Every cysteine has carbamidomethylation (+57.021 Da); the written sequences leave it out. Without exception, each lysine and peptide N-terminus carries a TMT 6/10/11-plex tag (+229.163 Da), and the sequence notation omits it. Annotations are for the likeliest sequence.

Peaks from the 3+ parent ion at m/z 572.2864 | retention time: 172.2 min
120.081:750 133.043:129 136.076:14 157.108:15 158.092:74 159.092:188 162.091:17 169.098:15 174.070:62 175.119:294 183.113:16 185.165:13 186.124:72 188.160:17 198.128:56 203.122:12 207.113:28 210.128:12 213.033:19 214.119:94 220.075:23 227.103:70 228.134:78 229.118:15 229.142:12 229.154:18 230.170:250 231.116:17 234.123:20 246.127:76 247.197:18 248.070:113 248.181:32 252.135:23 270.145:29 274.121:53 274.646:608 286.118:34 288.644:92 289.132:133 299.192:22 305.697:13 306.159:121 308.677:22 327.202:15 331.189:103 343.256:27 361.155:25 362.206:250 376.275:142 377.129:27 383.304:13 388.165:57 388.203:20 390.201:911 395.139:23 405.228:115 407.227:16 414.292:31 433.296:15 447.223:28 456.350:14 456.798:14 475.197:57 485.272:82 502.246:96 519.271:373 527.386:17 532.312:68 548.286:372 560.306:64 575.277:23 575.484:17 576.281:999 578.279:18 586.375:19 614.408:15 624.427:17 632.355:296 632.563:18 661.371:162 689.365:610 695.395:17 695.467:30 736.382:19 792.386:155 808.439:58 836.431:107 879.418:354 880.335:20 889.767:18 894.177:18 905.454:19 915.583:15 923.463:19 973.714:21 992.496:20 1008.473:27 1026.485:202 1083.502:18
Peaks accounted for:
175.12 → y1 +R
306.16 → y2 +M
405.23 → y3 +V
519.27 → y4 +N
632.36 → y5 +L
792.39 → y6 +C
879.42 → y7 +S
1026.49 → y8 +F
390.20 → b1 +C
576.28 → b2 +W
689.37 → b3 +I
836.43 → b4 +F
923.46 → b5 +S
1083.50 → b6 +C
157.11 → y1-H2O
158.09 → y1-NH3
289.13 → y2-NH3
388.20 → y3-NH3
502.25 → y4-NH3
1008.47 → y8-H2O
905.45 → b5-H2O
362.21 → a1
548.29 → a2
661.37 → a3
808.44 → a4
186.12 → internal NV-CO
203.12 → internal VM-CO
214.12 → internal NV
220.08 → internal SC-CO
228.13 → internal LN
231.12 → internal VM
246.13 → internal CL-CO
248.07 → internal SC
274.12 → internal CL
327.20 → internal LNV
361.16 → internal SCL
377.13 → internal FSC-H2O
388.17 → internal CLN
395.14 → internal FSC
475.20 → internal SCLN
120.08 → imm. F
133.04 → imm. C(cam)
159.09 → imm. W
230.17 → whole tag
Peptide: CWIFSCLNVMR
ID confidence: 99%
PTMs: only the fixed ones; Elemental formula: C73[13C]4H120N19[15N]O18S3; Theoretical neutral mass: 1713.8356 Da; Precursor mass error: +1.0 ppm; Cleavages seen: 10 of 10; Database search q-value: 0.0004; From protein: Bleomycin hydrolase (BLMH, Q13867); Position in protein: 73-83; Measured neutral mass: 1713.837 Da

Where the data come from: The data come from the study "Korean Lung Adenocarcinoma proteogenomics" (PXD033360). Organism: Homo sapiens. Experimental condition: material: lung tissue; clinical group: never-smoker lung adenocarcinoma without EGFR or ALK alteration; extract: tryptic peptides, high-pH reversed-phase fraction, global proteome; fraction: 8. The proteins were cleaved with trypsin. Acquired on Q Exactive with HCD.